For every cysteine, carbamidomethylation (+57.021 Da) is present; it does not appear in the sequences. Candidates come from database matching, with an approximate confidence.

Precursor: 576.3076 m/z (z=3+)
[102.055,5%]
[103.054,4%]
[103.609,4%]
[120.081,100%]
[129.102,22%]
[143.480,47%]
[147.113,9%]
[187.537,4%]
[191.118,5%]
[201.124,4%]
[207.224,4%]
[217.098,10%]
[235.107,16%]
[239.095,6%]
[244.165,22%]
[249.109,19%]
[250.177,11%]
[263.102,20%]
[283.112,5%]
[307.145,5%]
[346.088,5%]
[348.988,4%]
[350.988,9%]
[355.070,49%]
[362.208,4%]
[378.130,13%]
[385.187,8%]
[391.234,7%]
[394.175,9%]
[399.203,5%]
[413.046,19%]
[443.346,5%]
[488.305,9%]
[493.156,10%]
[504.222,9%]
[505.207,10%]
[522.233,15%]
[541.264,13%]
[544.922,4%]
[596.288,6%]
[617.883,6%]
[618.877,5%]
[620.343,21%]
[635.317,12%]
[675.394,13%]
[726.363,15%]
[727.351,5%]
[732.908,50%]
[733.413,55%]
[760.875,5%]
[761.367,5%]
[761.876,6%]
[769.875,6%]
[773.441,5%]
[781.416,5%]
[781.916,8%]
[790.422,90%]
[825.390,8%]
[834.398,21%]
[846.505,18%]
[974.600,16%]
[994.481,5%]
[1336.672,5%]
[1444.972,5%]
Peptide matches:
  FDDDFIKLLTQFPK [99%]
Calculated mass: 1725.8978 Da
Mass error: +1.8 ppm
Explained intensity: 56%
Order not fixed by the main ion series: F5-I6, T10-Q11
Assigned peaks:
ion	m/z
y1	147.113
y2	244.165
y3	391.234
y5	620.343
y7	846.505
y8	974.600
y10++	617.883
y11++	675.394
y12++	732.908
y13++	790.422
b2	263.102
b3	378.130
b4	493.156
b8	994.481
b11	1336.672
y1-H2O	129.102
y13-H2O++	781.416
y13-NH3++	781.916
a2	235.107
internal DDD	346.088
imm F	120.081
y12++ isotope	733.413

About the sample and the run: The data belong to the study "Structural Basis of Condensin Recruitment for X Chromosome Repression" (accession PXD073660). The sample under study is from Caenorhabditis elegans. Sample conditions: treatment: BS3 cross-linking; dose: 0.5 mM BS3; extract: in-gel trypsin digest of cross-linked bands. Protein cleavage by trypsin. Instrument = Orbitrap Ascend.